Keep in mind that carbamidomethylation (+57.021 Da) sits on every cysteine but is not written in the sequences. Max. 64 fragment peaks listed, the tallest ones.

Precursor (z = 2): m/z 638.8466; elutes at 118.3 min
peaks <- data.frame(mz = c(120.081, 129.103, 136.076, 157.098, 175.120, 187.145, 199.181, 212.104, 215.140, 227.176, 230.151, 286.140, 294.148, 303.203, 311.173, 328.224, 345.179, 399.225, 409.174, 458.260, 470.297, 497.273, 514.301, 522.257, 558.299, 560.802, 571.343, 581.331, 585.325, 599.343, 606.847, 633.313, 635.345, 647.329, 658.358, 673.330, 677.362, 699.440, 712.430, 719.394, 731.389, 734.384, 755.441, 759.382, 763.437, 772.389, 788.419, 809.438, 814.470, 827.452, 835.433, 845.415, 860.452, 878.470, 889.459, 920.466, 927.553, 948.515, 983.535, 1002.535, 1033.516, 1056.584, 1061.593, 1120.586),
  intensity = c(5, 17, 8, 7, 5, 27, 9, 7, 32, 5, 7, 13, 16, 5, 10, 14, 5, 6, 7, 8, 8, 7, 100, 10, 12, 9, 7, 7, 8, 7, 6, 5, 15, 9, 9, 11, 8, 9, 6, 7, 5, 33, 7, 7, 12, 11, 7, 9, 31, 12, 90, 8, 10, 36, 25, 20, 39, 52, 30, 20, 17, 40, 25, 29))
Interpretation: GVELDKLLDM[Oxidation]K
Estimated confidence: 99%
Could also be: none found
PTMs: oxidation on M10
Chemical formula: C55H97N13O19S
Mass error: +3.3 ppm
Share of listed intensity explained: 33%
Bonds covered: 8 of 10
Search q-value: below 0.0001
Protein's organism: Toxoplasma gondii
Observed mass: 1275.679 Da
Ions assigned: y2 = 294.148 | y3 = 409.174 | y4 = 522.257 | y5 = 635.345 | y6 = 763.437 | y7 = 878.470 | y9 = 1120.586 | y9²⁺ = 560.802 | b2 = 157.098 | b3 = 286.140 | b4 = 399.225 | b7 = 755.441 | b9 = 983.535 | y2-CH4SO = 230.151 | y3-CH4SO = 345.179 | y4-CH4SO = 458.260 | y5-CH4SO = 571.343 | y6-CH4SO = 699.440 | y7-CH4SO = 814.470 | y7-H2O = 860.452 | y8-CH4SO = 927.553 | a2 = 129.103 | p-CH4SO²⁺ = 606.847 | int. LDKL = 470.297
Likely co-fragmented peptide: TLLLTGYPNVGK (2+), giving b2 = 215.140 | y3 = 303.203 | b3 = 328.224 | y5 = 514.301 | y6 = 677.362 | y7 = 734.384 | y8 = 835.433 | y9 = 948.515

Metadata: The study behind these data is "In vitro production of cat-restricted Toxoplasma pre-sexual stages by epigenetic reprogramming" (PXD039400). The study's record names Homo sapiens and Toxoplasma gondii RH. Recorded for this sample: strain: RH AP2XII-1 mAID / AP2XI-2 mAID; material: infected human foreskin fibroblast cells; genotype: AP2XII-1 and AP2XI-2 conditional double knockdown (auxin-inducible degron); treatment: indole-3-acetic acid (AP2 depletion); time: 48 h; medium: DMEM with 10% fetal bovine serum. Proteolysis: trypsin. Instrument = Q Exactive HF.